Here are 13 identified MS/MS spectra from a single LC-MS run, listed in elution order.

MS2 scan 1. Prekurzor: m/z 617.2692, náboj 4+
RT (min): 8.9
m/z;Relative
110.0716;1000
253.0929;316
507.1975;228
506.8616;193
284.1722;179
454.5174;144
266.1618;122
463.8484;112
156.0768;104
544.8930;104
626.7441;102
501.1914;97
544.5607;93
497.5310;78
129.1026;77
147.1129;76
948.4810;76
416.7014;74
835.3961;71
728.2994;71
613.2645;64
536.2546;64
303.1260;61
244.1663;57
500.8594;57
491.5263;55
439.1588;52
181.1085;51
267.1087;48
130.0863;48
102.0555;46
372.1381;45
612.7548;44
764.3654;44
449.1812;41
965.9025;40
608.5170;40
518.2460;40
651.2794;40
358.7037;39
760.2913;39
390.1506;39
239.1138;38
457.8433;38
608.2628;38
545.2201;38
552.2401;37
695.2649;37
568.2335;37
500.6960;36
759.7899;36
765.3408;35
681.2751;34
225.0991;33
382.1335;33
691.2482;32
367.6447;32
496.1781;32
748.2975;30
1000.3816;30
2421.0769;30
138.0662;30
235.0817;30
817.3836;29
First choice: HDGEGHTHEHDHELALDHDHK
Probability: 99%
Explained peaks:
  110.0716 imm(H)
  253.0929 b2
  507.1975 b13+++ 13C
  506.8616 b13+++
  284.1722 y2
  266.1618 y2-H2O
  463.8484 b12+++
  544.8930 b14+++ 13C
  626.7441 b11++
  544.5607 b14+++
  129.1026 y1-H2O
  147.1129 y1
  948.4810 y8
  835.3961 y7
  728.2994 b19+++
  536.2546 y4
  439.1588 b4
  267.1087 internal HE
  130.0863 y1-NH3
  102.0555 imm(E)
  612.7548 prec-H2O++++
  764.3654 y6
  965.9025 b17++
  518.2460 y4-H2O
  651.2794 y5
  760.2913 b13++ 13C
  390.1506 internal HDH
  239.1138 internal HT
  695.2649 b12++
  568.2335 b15+++
  500.6960 b9++
  759.7899 b13++
  225.0991 a2
  382.1335 internal EHD
  367.6447 b7++
  496.1781 b5
  1000.3816 b9
  235.0817 b2-H2O
  817.3836 y7-H2O

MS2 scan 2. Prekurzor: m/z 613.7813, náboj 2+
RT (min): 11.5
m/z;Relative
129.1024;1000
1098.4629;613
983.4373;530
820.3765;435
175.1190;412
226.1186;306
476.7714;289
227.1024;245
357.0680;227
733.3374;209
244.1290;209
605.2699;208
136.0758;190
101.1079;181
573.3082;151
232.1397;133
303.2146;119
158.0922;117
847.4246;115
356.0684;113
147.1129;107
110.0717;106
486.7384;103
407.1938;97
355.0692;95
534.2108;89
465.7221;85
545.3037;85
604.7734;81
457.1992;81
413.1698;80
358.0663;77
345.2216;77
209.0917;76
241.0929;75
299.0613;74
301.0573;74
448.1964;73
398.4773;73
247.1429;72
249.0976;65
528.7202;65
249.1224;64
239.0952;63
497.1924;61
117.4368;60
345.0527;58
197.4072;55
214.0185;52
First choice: KDYSC[Carbamidomethyl]NNIGR
Probability: 99%
Explained peaks:
  1098.4629 y9
  983.4373 y8
  820.3765 y7
  175.1190 y1
  226.1186 b2-H2O
  227.1024 b2-NH3
  733.3374 y6
  244.1290 b2
  605.2699 prec-NH3++
  136.0758 imm(Y)
  101.1079 a1
  573.3082 y5
  232.1397 y2
  158.0922 y1-NH3
  407.1938 b3
  604.7734 prec-H2O++
  345.2216 y3

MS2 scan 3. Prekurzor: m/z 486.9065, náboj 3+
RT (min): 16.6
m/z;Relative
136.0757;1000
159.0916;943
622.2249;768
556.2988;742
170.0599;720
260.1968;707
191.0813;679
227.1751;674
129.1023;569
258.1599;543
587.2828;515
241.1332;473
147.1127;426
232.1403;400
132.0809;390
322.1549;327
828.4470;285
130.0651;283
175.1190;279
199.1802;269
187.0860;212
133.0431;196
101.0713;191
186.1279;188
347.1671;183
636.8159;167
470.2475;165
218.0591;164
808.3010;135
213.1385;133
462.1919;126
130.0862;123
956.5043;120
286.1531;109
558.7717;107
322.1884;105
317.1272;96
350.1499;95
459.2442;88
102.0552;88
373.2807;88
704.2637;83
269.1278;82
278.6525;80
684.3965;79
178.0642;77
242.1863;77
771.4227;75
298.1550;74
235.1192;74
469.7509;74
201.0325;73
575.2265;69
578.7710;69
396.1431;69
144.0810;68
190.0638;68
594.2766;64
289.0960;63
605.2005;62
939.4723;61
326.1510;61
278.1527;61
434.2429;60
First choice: WVGC[Carbamidomethyl]QGSKPHFR
Probability: 99%
Explained peaks:
  159.0916 imm(W)
  556.2988 y4
  258.1599 a2
  587.2828 y10++
  828.4470 y7
  175.1190 y1
  133.0431 imm(C(cam))
  101.0713 imm(Q)
  636.8159 y11++
  470.2475 y8-NH3++
  956.5043 y8
  286.1531 b2
  558.7717 y9++
  322.1884 y2
  317.1272 internal VGC[Carbamidomethyl]
  459.2442 y3
  278.6525 y4++
  684.3965 y5
  771.4227 y6
  469.7509 y8-H2O++
  578.7710 y10-NH3++
  939.4723 y8-NH3
Another precursor seems to contribute: YWC[Carbamidomethyl]DDGR, 2+, precursor 486.19. Ions: y2 232.1403, y3 347.1671, b2 350.1499, y4 462.1919, y5 622.2249, y6 808.3010

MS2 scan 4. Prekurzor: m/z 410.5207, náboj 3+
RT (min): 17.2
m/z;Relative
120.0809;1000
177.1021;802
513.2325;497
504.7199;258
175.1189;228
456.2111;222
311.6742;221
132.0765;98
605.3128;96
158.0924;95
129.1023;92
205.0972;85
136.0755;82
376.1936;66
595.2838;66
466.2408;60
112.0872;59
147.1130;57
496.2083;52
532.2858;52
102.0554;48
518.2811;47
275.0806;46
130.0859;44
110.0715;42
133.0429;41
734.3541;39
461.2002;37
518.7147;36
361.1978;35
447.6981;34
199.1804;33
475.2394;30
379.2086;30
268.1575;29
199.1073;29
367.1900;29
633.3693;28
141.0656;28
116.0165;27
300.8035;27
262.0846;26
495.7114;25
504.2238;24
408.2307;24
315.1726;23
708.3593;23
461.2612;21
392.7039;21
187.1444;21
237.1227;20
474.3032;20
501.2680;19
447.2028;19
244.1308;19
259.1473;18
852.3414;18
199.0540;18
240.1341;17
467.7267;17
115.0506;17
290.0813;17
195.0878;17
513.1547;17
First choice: GFNC[Carbamidomethyl]ESGFRR
Probability: 99%
Explained peaks:
  120.0809 imm(F)
  177.1021 a2
  513.2325 y8++
  504.7199 y8-NH3++
  175.1189 y1
  456.2111 y7++
  311.6742 y5++
  605.3128 y5-NH3
  158.0924 y1-NH3
  205.0972 b2
  376.1936 y6++
  112.0872 imm(R-NH3)
  102.0554 imm(E)
  518.2811 y4-NH3
  275.0806 internal NC[Carbamidomethyl]
  133.0429 imm(C(cam))
  734.3541 y6-NH3
  361.1978 internal GFR
  447.6981 y7-NH3++
  268.1575 y4++
  367.1900 y6-H2O++
  262.0846 internal C[Carbamidomethyl]E-CO
  504.2238 y8-H2O++
  461.2612 y3-NH3
  447.2028 y7-H2O++
  290.0813 internal C[Carbamidomethyl]E

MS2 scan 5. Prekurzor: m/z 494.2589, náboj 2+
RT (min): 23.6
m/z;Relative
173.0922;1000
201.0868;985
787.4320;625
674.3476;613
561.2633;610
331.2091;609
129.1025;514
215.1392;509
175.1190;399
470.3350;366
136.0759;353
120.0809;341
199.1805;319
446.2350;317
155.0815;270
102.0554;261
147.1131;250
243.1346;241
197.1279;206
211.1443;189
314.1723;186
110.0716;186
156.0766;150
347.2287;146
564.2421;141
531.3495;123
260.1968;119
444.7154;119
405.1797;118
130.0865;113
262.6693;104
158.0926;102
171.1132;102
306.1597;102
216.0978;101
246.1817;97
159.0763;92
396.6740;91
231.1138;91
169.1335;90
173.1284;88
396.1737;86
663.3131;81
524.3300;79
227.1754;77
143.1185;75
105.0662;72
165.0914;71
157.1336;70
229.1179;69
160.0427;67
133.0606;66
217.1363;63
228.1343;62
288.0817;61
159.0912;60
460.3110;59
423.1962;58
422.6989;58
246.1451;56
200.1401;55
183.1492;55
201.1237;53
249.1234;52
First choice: AELLDDGVR
Probability: 99%
Explained peaks:
  173.0922 a2
  201.0868 b2
  787.4320 y7
  674.3476 y6
  561.2633 y5
  331.2091 y3
  215.1392 internal EL-CO
  175.1190 y1
  199.1805 internal LL-CO
  446.2350 y4
  102.0554 imm(E)
  243.1346 internal EL
  314.1723 b3
  158.0926 y1-NH3
  227.1754 internal LL
  229.1179 internal LD
  288.0817 internal DDG
  201.1237 internal LD-CO

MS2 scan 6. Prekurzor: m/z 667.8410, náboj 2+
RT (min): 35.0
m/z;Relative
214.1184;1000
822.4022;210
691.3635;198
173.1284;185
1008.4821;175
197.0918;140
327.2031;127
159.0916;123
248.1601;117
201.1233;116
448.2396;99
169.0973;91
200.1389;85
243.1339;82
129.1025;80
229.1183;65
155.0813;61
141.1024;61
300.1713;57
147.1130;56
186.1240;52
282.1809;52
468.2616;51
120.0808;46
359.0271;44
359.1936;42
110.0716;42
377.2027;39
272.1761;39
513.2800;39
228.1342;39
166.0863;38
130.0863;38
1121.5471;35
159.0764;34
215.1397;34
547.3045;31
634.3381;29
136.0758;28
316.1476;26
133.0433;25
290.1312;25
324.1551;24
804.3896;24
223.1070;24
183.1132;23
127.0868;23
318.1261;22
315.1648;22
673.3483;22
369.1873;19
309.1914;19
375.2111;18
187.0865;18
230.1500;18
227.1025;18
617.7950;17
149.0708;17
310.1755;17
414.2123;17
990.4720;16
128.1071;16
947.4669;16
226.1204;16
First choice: VNIWMGSVAETK
Probability: 99%
Explained peaks:
  214.1184 b2
  822.4022 y8
  691.3635 y7
  1008.4821 y9
  197.0918 b2-NH3
  327.2031 b3
  159.0916 imm(W)
  248.1601 y2
  448.2396 y4
  200.1389 internal NI-CO
  129.1025 y1-H2O
  300.1713 internal IW
  147.1130 y1
  186.1240 a2
  359.1936 y3-H2O
  377.2027 y3
  272.1761 internal IW-CO
  513.2800 b4
  228.1342 internal NI
  130.0863 y1-NH3
  547.3045 y5
  634.3381 y6
  290.1312 internal WM-CO
  804.3896 y8-H2O
  318.1261 internal WM
  315.1648 internal GSVA
  673.3483 y7-H2O
  309.1914 b3-H2O
  230.1500 y2-H2O
  310.1755 b3-NH3
  414.2123 internal NIW
  990.4720 y9-H2O

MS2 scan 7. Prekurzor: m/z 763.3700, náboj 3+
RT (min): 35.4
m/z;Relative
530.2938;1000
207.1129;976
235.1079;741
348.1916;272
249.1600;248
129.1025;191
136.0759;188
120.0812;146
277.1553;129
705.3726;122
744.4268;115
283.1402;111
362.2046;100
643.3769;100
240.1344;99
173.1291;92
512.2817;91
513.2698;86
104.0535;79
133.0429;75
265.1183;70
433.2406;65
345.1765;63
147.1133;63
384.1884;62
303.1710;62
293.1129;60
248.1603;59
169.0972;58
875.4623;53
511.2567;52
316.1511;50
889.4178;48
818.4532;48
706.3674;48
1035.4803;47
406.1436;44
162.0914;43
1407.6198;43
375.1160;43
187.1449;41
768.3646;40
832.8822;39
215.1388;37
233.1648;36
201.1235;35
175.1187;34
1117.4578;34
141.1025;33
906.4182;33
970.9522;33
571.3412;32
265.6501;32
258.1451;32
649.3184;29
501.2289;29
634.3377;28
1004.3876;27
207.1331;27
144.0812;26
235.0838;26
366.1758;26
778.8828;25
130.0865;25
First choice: SFIYIEKDQEC[Carbamidomethyl]MTIPANTK
Probability: 99%
Explained peaks:
  530.2938 y5
  207.1129 a2
  235.1079 b2
  348.1916 b3
  249.1600 internal IY-CO
  129.1025 y1-H2O
  136.0759 imm(Y)
  120.0812 imm(F)
  277.1553 internal IY
  744.4268 y7
  283.1402 internal PAN
  362.2046 y3
  643.3769 y6
  240.1344 internal EK-H2O
  512.2817 y5-H2O
  513.2698 y5-NH3
  104.0535 imm(M)
  133.0429 imm(C(cam))
  433.2406 y4
  345.1765 y3-NH3
  147.1133 y1
  384.1884 internal PANT
  248.1603 y2
  169.0972 internal PA
  875.4623 y8
  511.2567 b4
  889.4178 y15++
  1035.4803 y9
  1407.6198 y12
  187.1449 internal TI-CO
  768.3646 y13++
  832.8822 y14++
  215.1388 internal TI
  141.1025 internal PA-CO
  970.9522 y16++
  265.6501 y5++
  258.1451 internal EK
  501.2289 internal EKDQ
  130.0865 y1-NH3

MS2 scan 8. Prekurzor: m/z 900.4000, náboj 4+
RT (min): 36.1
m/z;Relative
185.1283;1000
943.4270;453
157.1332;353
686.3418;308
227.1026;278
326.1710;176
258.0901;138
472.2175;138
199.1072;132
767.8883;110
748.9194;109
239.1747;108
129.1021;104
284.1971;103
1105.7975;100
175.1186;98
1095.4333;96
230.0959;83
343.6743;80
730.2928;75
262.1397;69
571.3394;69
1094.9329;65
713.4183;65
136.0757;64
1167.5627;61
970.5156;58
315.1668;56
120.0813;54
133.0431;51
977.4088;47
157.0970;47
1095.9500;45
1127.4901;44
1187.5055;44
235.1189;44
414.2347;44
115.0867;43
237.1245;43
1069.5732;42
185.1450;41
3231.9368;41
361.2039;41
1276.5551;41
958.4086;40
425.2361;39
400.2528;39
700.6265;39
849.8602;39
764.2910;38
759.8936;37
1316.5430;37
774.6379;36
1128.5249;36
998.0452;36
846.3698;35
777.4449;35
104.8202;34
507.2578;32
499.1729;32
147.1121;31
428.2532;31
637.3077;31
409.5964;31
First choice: LAVPEVYC[Carbamidomethyl]DASSKPEPHTESC[Carbamidomethyl]NPSPC[Carbamidomethyl]PPMWR
Probability: 90%
Explained peaks:
  185.1283 b2
  943.4270 y7
  157.1332 a2
  686.3418 y5
  227.1026 internal PE
  326.1710 internal VPE
  258.0901 internal PC[Carbamidomethyl]
  472.2175 y7++
  199.1072 internal PE-CO
  284.1971 b3
  1105.7975 y28+++
  175.1186 y1
  230.0959 internal PC[Carbamidomethyl]-CO
  343.6743 y5++
  136.0757 imm(Y)
  133.0431 imm(C(cam))
  235.1189 internal PH
  1276.5551 y22++
  425.2361 internal VPEV
  764.2910 internal PEVYC[Carbamidomethyl]D
  846.3698 y6

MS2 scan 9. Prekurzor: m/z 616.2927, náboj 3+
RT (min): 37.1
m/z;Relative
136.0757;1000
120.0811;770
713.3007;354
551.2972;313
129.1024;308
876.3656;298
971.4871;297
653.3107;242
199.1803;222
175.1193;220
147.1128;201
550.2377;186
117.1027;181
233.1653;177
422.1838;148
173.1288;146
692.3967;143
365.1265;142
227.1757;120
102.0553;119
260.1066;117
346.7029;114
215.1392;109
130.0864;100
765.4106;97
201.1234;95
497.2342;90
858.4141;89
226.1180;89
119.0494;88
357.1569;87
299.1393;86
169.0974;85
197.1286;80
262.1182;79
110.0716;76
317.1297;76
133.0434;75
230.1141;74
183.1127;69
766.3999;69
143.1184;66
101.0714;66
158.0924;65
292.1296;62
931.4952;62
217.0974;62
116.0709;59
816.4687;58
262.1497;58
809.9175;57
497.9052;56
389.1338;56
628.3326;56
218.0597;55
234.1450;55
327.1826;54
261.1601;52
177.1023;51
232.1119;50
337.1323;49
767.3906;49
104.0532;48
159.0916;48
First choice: DDKGVITELYYQC[Carbamidomethyl]SR
Probability: 99%
Explained peaks:
  136.0757 imm(Y)
  713.3007 y5
  876.3656 y6
  971.4871 b9
  175.1193 y1
  550.2377 y4
  422.1838 y3
  102.0553 imm(E)
  497.2342 b5-H2O
  858.4141 b8
  357.1569 y5++
  133.0434 imm(C(cam))
  101.0714 imm(Q)
  158.0924 y1-NH3
  262.1497 y2
  628.3326 b6

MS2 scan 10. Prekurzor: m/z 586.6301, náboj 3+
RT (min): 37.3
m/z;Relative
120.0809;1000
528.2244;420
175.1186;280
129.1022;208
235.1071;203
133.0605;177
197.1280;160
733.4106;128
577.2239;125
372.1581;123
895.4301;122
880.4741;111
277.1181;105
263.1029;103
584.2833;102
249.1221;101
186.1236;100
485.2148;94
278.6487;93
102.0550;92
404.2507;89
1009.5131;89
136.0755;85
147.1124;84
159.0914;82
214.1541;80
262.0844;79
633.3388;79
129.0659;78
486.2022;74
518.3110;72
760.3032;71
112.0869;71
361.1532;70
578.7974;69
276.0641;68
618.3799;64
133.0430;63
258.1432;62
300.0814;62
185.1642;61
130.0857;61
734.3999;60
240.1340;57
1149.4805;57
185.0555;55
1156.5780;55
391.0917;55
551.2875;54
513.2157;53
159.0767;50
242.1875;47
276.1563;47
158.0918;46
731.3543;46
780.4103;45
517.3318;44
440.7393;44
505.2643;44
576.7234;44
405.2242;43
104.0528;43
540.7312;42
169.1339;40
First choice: QIM[Oxidation]NVFEFDTIKEK
Probability: 99%
Explained peaks:
  120.0809 imm(F)
  129.1022 y1-H2O
  733.4106 y6
  372.1581 b3-NH3
  880.4741 y7
  584.2833 b5-H2O
  485.2148 b4-H2O
  102.0550 imm(E)
  404.2507 y3
  1009.5131 y8
  147.1124 y1
  214.1541 a2
  486.2022 b4-NH3
  361.1532 internal M[Oxidation]NV
  578.7974 y9++
  618.3799 y5
  258.1432 y2-H2O
  130.0857 y1-NH3
  1156.5780 y9
  276.1563 y2
  731.3543 b6-H2O
  517.3318 y4
  440.7393 y7++
  505.2643 y8++
  104.0528 imm(M)

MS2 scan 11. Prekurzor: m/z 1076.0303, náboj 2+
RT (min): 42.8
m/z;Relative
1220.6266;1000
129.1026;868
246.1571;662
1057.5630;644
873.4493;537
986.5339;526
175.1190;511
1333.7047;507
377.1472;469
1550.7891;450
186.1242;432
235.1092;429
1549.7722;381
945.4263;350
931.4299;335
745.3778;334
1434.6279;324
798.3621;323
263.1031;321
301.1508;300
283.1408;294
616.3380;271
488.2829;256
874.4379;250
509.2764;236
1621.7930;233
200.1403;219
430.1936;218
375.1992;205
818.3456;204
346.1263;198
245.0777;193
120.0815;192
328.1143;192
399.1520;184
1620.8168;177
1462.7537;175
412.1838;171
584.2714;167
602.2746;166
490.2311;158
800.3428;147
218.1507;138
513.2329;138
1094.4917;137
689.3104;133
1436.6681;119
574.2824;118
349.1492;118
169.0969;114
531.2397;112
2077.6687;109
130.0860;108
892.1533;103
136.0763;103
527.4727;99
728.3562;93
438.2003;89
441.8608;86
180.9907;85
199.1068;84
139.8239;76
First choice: GKDETASEIYALQEQLEAR
Probability: 99%
Explained peaks:
  1220.6266 y10
  246.1571 y2
  1057.5630 y9
  873.4493 y7
  986.5339 y8
  175.1190 y1
  1333.7047 y11
  186.1242 b2
  235.1092 internal YA
  1549.7722 y13
  931.4299 b9
  745.3778 y6
  301.1508 b3
  283.1408 b3-H2O
  616.3380 y5
  488.2829 y4
  430.1936 b4
  375.1992 y3
  818.3456 b8
  346.1263 internal DET
  245.0777 internal DE
  328.1143 internal DET-H2O
  1620.8168 y14
  1462.7537 y12
  412.1838 b4-H2O
  584.2714 b6-H2O
  602.2746 b6
  800.3428 b8-H2O
  513.2329 b5-H2O
  1094.4917 b10
  689.3104 b7
  574.2824 a6
  169.0969 b2-NH3
  531.2397 b5
  136.0763 imm(Y)
  728.3562 y6-NH3

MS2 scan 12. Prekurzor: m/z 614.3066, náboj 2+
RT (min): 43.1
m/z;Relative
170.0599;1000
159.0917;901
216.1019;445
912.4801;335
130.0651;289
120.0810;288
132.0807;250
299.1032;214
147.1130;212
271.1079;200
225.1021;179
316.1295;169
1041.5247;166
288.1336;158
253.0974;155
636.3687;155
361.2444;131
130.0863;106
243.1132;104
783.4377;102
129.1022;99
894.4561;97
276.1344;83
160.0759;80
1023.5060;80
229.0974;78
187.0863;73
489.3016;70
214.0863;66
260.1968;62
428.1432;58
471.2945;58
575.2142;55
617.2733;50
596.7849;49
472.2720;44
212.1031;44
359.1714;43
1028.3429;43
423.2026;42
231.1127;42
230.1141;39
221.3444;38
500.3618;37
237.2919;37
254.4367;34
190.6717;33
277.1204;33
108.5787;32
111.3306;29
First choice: WEEFFQTLK
Probability: 99%
Explained peaks:
  159.0917 imm(W)
  912.4801 y7
  120.0810 imm(F)
  147.1130 y1
  316.1295 b2
  1041.5247 y8
  288.1336 a2
  636.3687 y5
  361.2444 y3
  130.0863 y1-NH3
  783.4377 y6
  129.1022 y1-H2O
  276.1344 internal FQ
  1023.5060 y8-H2O
  489.3016 y4
  260.1968 y2
  471.2945 y4-H2O
  472.2720 y4-NH3
  212.1031 internal QT-H2O
  423.2026 internal FFQ
  230.1141 internal QT
  277.1204 internal EF

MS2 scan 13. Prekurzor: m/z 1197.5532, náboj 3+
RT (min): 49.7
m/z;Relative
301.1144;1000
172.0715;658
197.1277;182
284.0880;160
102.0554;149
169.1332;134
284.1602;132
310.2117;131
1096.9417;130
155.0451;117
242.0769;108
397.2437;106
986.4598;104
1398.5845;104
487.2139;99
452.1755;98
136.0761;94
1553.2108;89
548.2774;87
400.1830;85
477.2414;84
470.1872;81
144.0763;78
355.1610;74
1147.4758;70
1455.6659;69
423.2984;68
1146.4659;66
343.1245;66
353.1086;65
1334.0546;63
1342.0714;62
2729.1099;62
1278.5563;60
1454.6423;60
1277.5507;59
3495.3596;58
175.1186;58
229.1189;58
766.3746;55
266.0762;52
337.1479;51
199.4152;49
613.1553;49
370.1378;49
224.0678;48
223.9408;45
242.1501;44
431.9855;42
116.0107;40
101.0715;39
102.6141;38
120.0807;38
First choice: NGEVSPVLLQYVVGDQTTYEC[Carbamidomethyl]HDGYAFAGSASR
Probability: 90%
Explained peaks:
  301.1144 b3
  172.0715 b2
  197.1277 internal PV
  284.0880 b3-NH3
  102.0554 imm(E)
  169.1332 internal PV-CO
  284.1602 internal VSP
  310.2117 internal PVL
  1096.9417 y20++
  155.0451 b2-NH3
  397.2437 internal SPVL
  986.4598 y10
  1398.5845 y13
  487.2139 b5
  136.0761 imm(Y)
  548.2774 y6
  400.1830 b4
  477.2414 y5
  470.1872 b5-NH3
  144.0763 a2
  423.2984 internal PVLL
  1454.6423 y26++
  1277.5507 y23++
  175.1186 y1
  229.1189 internal EV
  766.3746 y8
  242.1501 internal LQ
  101.0715 imm(Q)
  120.0807 imm(F)

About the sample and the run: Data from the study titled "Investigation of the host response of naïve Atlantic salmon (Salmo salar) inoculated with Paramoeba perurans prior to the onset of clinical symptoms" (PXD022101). The material is from Salmo salar. Naive Atlantic salmon were challenged with the amoeba Paramoeba perurans, the cause of amoebic gill disease, and gill and serum were sampled from unchallenged controls and at 2, 3, 4, 7, 9, 11 and 14 days post-inoculation (four fish per timepoint). Label-free proteomics compared each timepoint with naive controls to characterise the early host immune response. This deposit holds serum runs only. Experimental condition: material: blood serum. Proteolytic enzyme: trypsin. Tandem mass spectra were obtained on Q Exactive by means of HCD fragmentation.